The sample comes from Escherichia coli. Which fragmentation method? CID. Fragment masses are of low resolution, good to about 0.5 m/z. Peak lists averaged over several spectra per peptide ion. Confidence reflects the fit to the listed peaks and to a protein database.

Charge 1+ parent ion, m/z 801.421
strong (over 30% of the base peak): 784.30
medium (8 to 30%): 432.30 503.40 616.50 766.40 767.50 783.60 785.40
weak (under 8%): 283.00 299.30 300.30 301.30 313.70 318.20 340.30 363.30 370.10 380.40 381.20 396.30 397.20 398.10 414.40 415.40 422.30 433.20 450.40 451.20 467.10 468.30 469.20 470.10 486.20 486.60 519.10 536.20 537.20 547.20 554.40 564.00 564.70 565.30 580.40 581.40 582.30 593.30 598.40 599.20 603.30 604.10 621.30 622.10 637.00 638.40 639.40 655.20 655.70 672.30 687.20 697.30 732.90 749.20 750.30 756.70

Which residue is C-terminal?
It is lysine (K).

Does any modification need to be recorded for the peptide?
Negative.

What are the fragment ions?
432.30: y4
503.40: y5
616.50: y6
783.60: precursor-H2O
784.30: precursor-NH3
433.20: y4 13C

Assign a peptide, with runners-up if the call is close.
NALANNGK
Est. probability: 0.99

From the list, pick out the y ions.
y4, y5 and y6.

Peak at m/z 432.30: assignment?
Peak at m/z 432.30, assigned y4: the last 4 residues (NNGK), charge 1+.